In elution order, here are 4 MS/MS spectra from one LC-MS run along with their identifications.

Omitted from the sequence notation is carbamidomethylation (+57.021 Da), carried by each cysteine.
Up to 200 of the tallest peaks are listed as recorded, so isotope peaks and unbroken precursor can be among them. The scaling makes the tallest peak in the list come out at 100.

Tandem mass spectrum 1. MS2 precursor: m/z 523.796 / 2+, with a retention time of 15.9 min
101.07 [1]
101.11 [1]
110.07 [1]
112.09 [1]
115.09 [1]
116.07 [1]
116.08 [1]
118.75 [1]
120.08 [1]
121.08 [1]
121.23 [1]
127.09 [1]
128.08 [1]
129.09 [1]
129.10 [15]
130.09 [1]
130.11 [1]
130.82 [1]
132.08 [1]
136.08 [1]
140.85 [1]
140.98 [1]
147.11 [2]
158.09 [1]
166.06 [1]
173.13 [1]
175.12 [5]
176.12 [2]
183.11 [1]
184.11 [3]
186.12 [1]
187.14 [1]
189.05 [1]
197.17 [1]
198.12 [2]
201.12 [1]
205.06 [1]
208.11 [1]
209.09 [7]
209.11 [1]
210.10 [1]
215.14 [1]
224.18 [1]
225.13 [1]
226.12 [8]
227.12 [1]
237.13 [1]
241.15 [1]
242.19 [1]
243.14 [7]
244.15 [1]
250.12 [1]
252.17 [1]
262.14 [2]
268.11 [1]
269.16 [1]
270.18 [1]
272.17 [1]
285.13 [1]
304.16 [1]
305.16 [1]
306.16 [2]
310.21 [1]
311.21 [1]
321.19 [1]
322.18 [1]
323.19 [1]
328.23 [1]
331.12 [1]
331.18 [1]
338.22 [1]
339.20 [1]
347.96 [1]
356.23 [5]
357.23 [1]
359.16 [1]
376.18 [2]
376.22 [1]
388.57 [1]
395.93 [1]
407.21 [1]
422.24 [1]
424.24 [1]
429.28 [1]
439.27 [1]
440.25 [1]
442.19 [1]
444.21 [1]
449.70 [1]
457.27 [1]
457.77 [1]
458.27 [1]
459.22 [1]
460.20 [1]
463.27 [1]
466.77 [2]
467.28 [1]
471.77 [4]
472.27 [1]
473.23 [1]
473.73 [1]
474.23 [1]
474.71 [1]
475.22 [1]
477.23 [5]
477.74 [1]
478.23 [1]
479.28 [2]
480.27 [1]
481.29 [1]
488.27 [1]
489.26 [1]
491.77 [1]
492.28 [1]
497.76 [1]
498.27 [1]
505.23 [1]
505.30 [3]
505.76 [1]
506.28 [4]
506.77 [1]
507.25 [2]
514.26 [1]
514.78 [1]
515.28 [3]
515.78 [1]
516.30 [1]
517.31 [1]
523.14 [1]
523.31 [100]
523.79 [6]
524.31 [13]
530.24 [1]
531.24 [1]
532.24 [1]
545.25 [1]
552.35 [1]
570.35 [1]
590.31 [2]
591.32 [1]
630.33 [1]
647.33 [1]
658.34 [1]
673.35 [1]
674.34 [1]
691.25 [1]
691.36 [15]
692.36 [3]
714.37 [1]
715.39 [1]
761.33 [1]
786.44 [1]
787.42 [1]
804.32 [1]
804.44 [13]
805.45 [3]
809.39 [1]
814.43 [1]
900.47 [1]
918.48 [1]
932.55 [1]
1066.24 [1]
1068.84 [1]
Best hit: NKITITNDK
Confidence in the match: 0.99
Alternatives: nothing close
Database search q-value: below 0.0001
Peak assignments: y6 (691.36); y1-H2O (129.10); y7 (804.44); b2-NH3 (226.12); b2 (243.14); b3 (356.23); y4 (477.23); parent-NH3(2+) (515.28); y7+i (805.45); y6+i (692.36); y1 (147.11); y3 (376.18); y5 (590.31); y8(2+) (466.77); y2 (262.14); b3-H2O (338.22); b3-NH3 (339.20); b2-H2O (225.13); parent-NH3(2+)+i (515.78); y1-NH3 (130.09); y4-NH3 (460.20); TND internal (331.12); IT internal (215.14); y3-NH3 (359.16); b4 (457.27); y7-H2O (786.44); y6-H2O (673.35); y8(2+)+i (467.28); b8 (900.47); b3+i (357.23); y1-H2O+i (130.11); b2-NH3+i (227.12); y7-NH3 (787.42); y5+i (591.32); y4-H2O (459.22); a3 (328.23); ITND internal (444.21); y6-NH3 (674.34); b4-H2O (439.27); y4+i (478.23); IT-CO internal (187.14); KI internal (242.19); b4-NH3 (440.25); b2+i (244.15); b5-H2O (552.35); imm. K (101.11)

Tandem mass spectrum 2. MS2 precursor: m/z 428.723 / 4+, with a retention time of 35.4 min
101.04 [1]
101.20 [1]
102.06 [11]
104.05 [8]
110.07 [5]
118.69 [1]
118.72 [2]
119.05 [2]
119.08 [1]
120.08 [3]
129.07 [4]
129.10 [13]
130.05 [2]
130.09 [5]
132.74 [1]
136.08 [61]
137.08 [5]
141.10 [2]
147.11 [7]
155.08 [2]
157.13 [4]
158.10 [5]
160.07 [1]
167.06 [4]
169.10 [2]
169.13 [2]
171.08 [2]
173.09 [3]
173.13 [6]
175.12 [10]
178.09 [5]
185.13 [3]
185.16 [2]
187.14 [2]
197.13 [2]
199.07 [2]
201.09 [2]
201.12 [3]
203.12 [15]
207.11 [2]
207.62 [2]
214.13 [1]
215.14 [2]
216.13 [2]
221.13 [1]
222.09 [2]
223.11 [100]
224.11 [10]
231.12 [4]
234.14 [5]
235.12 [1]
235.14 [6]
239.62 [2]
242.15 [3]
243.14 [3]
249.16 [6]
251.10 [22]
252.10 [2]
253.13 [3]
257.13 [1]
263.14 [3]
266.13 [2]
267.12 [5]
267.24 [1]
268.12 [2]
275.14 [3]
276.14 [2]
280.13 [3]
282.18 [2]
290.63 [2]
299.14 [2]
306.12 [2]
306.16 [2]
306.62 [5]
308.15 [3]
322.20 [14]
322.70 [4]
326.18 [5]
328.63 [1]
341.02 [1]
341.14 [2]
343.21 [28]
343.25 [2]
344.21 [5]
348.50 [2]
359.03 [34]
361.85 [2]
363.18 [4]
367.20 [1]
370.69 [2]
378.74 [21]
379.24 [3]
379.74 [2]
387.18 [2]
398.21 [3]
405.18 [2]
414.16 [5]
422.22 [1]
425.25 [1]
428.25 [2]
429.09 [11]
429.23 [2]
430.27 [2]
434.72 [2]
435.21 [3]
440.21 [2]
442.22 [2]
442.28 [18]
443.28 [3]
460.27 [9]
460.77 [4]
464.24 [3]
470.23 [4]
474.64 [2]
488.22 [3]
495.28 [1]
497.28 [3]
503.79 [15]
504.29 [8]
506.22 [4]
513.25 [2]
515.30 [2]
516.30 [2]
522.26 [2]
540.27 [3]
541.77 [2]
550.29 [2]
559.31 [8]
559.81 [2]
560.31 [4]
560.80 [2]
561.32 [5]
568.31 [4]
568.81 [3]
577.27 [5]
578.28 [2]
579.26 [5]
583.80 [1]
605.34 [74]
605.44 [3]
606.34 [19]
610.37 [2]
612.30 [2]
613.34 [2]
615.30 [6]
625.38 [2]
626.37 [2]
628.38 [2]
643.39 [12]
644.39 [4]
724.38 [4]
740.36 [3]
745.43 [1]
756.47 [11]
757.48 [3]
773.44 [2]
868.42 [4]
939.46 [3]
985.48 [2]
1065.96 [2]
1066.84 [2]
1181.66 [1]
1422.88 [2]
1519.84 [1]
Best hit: M[Oxidation]KETAESYLGRPVSK
Confidence in the match: 0.99
Alternatives: nothing close
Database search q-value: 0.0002
Peak assignments: imm. Y (136.08); y7(2+) (378.74); y9(2+) (503.79); y6(2+) (322.20); y1-H2O (129.10); y6 (643.39); y7 (756.47); imm. E (102.06); y8(2+) (460.27); y10-H2O(2+) (559.31); y9(2+)+i (504.29); imm. M (104.05); y1 (147.11); b5 (577.27); y1-NH3 (130.09); y2 (234.14); imm. Y+i (137.08); y6+i (644.39); b4 (506.22); y8(2+)+i (460.77); y6(2+)+i (322.70); y10(2+) (568.31); y7(2+)+i (379.24); y10(2+)+i (568.81); y7+i (757.48); b4-H2O (488.22); b5-H2O(2+) (280.13); b3 (405.18); y10-H2O(2+)+i (559.81); b2 (276.14); y6-H2O (625.38); y7(2+)+2i (379.74); y2-H2O (216.13); y6-NH3 (626.37); y9-NH3(2+) (495.28)

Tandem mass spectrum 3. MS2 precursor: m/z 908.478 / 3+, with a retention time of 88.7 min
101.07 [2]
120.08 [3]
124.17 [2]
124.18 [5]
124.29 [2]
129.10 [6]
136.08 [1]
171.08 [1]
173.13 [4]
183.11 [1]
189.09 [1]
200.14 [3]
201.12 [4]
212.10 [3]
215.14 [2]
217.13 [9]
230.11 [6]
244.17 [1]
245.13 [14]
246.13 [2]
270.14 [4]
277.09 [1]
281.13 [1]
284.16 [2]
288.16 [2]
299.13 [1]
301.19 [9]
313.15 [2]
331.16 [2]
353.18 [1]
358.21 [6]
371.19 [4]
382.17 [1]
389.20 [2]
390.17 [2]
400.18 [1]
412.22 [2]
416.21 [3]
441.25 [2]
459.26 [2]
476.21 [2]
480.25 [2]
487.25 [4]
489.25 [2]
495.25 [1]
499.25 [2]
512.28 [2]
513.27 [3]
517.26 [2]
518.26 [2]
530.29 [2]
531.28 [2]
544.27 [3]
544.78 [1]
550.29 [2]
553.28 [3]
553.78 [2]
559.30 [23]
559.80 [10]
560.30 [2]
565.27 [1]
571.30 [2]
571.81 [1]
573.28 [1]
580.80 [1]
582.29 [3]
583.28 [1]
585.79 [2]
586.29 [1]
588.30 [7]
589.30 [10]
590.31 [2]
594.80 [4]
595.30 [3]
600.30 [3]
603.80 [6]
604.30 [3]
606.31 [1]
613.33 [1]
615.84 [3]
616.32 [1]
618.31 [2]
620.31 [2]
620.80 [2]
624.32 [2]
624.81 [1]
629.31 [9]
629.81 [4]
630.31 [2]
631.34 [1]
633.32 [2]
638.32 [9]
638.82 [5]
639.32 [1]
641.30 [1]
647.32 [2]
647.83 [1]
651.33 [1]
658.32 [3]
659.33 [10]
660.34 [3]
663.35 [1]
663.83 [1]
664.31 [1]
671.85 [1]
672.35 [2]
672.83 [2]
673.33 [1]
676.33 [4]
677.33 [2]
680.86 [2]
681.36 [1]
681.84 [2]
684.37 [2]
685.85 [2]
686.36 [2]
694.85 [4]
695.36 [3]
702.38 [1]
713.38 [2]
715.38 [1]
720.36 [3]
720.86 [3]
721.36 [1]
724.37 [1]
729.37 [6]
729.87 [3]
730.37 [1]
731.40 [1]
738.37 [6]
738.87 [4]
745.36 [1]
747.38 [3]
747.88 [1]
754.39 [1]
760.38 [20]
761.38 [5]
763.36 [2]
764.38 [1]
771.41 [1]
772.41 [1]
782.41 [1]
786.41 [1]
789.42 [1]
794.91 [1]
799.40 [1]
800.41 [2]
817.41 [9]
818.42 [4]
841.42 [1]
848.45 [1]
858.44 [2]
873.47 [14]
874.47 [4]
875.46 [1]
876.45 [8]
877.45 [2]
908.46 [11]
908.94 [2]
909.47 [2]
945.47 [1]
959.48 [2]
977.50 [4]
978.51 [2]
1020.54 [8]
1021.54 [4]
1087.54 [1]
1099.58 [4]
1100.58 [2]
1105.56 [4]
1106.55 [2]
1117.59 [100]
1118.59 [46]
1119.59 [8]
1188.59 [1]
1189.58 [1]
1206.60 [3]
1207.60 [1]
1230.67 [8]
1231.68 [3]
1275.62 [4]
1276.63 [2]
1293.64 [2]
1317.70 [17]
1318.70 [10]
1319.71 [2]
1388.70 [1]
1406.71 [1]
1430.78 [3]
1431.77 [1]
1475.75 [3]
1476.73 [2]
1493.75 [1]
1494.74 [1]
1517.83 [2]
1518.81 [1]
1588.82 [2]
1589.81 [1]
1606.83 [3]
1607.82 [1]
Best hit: AKM[Oxidation]ELSSLTQTSISLPFITATADGPK
Confidence in the match: 0.99
Alternatives: nothing close
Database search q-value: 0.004
Peak assignments: y11 (1117.59); y11+i (1118.59); y11(2+) (559.30); y8 (760.38); y13 (1317.70); y9 (873.47); PF internal (245.13); y11(2+)+i (559.80); b5 (589.30); y13+i (1318.70); y7 (659.33); y3 (301.19); b12-H2O(2+) (638.32); PF-CO internal (217.13); y11+2i (1119.59); y10 (1020.54); y12 (1230.67); b8 (876.45); y6 (588.30); b14-H2O(2+) (738.37); TQ internal (230.11); LPF internal (358.21); b11(2+) (603.80); y1-H2O (129.10); y8+i (761.38); b12-H2O(2+)+i (638.82); b6 (676.33); b9 (977.50); b10 (1105.56); y11-H2O (1099.58); b11-H2O(2+) (594.80); y9+i (874.47); LSS-H2O internal (270.14); y5 (487.25); b14-H2O(2+)+i (738.87); b12-H2O (1275.62); LS internal (201.12); LS-CO internal (173.13); b13-H2O(2+) (694.85); y10+i (1021.54); b10(2+) (553.28); y4 (416.21); y12+i (1231.68); b14(2+) (747.38); TQ-H2O internal (212.10); y14 (1430.78); b2 (200.14); b14-H2O (1475.75); b11(2+)+i (604.30); b15 (1606.83); y7+i (660.34); imm. F (120.08); b10-H2O(2+) (544.27); b6-H2O (658.32); b11-H2O(2+)+i (595.30); b11 (1206.60); y12(2+) (615.84); y3-NH3 (284.16); b8-H2O (858.44); b12(2+) (647.32); imm. Q (101.07); b12 (1293.64); b7 (763.36); TQT-H2O internal (313.15); b9(2+) (489.25); b15-H2O (1588.82); SSLT internal (389.20); b9-H2O (959.48); b12-H2O+i (1276.63); b5+i (590.31); TQT internal (331.16); KM[Oxidation]EL internal (518.26); b9-H2O(2+) (480.25); y11-H2O(2+) (550.29); PFITA internal (530.29); y15 (1517.83); M[Oxidation]EL internal (390.17); PFIT internal (459.26); b4-CH4SO (412.22); b8+i (877.45); b4 (476.21); LSS internal (288.16); y13+2i (1319.71); LT internal (215.14); y11-H2O+i (1100.58); b9+i (978.51); b6+i (677.33); PF internal+i (246.13); b14-NH3 (1476.73); y11(2+)+2i (560.30); b10(2+)+i (553.78); b14(2+)+i (747.88); b2-NH3 (183.11); b13 (1406.71); M[Oxidation]E internal (277.09); b12-H2O(2+)+2i (639.32); TS internal (189.09); b12(2+)+i (647.83); b15-H2O(2+) (794.91); TS-H2O internal (171.08); b11+i (1207.60); b11-H2O (1188.59); y2 (244.17); b11-H2O+i (1189.58); b10-H2O(2+)+i (544.78); b14 (1493.75); a8 (848.45); b13-H2O (1388.70); b10-H2O (1087.54)

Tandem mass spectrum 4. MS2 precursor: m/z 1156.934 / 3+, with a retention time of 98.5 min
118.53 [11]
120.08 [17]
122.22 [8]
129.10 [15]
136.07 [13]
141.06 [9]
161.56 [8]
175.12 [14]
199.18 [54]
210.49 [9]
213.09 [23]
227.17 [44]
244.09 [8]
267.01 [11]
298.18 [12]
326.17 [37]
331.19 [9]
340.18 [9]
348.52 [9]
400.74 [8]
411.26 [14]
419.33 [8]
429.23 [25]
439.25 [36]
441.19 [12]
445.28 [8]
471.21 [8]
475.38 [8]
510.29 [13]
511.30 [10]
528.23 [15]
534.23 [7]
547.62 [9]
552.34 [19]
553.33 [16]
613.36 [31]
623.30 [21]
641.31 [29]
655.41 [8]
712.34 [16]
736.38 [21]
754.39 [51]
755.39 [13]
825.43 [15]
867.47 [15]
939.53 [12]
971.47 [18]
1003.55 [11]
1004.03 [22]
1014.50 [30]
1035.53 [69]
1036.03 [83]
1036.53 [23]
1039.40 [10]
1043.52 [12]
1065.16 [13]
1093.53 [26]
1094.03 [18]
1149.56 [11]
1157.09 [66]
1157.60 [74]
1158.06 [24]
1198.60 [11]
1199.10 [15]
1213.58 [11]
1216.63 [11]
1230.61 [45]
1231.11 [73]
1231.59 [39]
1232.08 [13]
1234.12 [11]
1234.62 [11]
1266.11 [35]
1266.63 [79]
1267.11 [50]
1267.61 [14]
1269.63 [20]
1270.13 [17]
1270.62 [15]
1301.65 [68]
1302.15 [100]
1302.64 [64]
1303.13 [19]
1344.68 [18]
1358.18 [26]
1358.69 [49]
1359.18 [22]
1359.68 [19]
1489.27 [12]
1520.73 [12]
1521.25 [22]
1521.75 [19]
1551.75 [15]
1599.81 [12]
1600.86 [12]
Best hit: ILSDPDLLAAFQDPEIMAALQDVM[Oxidation]KNPANLAK
Confidence in the match: 0.90
Alternatives: nothing close
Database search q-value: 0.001
Peak assignments: y24(2+)+i (1302.15); y19(2+)+i (1036.03); y22(2+)+i (1231.11); y19(2+) (1035.53); y24(2+) (1301.65); y24(2+)+2i (1302.64); a2 (199.18); b7 (754.39); y22(2+) (1230.61); b2 (227.17); PDL internal (326.17); PDLL internal (439.25); y23(2+) (1266.11); y6 (613.36); b6 (641.31); y25(2+) (1358.18); b4 (429.23); y19(2+)+2i (1036.53); b7-H2O (736.38); b6-H2O (623.30); y24(2+)+3i (1303.13); y12 (1344.68); imm. F (120.08); b8 (867.47); y1-H2O (129.10); PDLLA internal (510.29); b7+i (755.39); DPDL internal (441.19); y11 (1216.63); y23-CH4SO(2+)+i (1234.62); y23-CH4SO(2+) (1234.12); y4 (445.28)

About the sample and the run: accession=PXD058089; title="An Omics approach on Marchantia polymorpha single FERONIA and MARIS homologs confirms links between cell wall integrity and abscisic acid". Sample species: Marchantia polymorpha. Protein cleavage by trypsin. Precursors were fragmented using HCD; instrument: Q Exactive Plus.